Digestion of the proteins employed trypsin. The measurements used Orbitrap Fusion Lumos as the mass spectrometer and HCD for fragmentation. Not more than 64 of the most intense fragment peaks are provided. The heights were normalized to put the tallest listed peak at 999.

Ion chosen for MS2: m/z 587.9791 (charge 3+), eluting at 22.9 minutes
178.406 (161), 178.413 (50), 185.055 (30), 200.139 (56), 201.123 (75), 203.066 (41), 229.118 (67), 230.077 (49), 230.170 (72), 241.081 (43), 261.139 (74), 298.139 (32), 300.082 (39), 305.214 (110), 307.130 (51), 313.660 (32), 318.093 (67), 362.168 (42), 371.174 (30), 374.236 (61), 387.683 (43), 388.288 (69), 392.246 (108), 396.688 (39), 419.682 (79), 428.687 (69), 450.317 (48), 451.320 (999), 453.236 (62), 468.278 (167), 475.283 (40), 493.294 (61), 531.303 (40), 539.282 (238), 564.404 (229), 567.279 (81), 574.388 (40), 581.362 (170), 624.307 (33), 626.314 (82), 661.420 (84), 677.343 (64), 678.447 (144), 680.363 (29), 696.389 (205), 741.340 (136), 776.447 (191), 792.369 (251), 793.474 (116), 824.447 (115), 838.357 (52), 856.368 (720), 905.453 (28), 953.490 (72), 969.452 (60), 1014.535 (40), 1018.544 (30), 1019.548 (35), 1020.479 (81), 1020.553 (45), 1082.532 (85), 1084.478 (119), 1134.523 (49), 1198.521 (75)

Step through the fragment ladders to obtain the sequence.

Precursor m/z = 587.9791, charge = 3+, neutral mass = 1760.915 Da.

The y series goes from the C-terminus, and its starting value is water plus a proton (19.018):
y1 451.320: +432.302 = K(+304.21)
y2 564.404: +113.084 = L/I
y3 678.447: +114.043 = N
y4 793.474: +115.027 = D
From: last y ion; to: whole peptide (MH+); difference: 968.45 = unidentified residues

Stepping through the b ions from the N-terminus, beginning from a proton (1.007):
b1 392.246: +391.239 = S with the terminal +304.21
b2 539.282: +147.036 = M(+15.99)
b3 626.314: +87.032 = S
b4 741.340: +115.026 = D
b5 856.368: +115.028 = D
b6 969.452: +113.084 = L/I
b7 1084.478: +115.026 = D
b8 1198.521: +114.043 = N
From the last b ion to the whole peptide (MH+, less water): 545.39 = a gap, perhaps K(+304.21) + L/I

Record: peptide (tmtpro)-SM(ox)SDDLDNLK(tmtpro), matched; mass 1760.911 Da, calculated. The ladders do not distinguish L from I.

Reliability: almost certain
Explained peaks: 185.055 (SD-H2O internal), 201.123 (DL-CO internal), 203.066 (SD internal), 229.118 (DL internal), 230.077 (DN internal), 300.082 (SDD-H2O internal), 305.214 (intact tag), 318.093 (SDD internal), 392.246 (b1), 451.320 (y1), 475.283 (b2-CH4SO), 539.282 (b2), 564.404 (y2), 626.314 (b3), 661.420 (y3-NH3), 677.343 (b4-CH4SO), 678.447 (y3), 741.340 (b4), 776.447 (y4-NH3), 792.369 (b5-CH4SO), 793.474 (y4), 838.357 (b5-H2O), 856.368 (b5), 905.453 (b6-CH4SO), 969.452 (b6), 1020.479 (b7-CH4SO), 1084.478 (b7), 1134.523 (b8-CH4SO), 1198.521 (b8)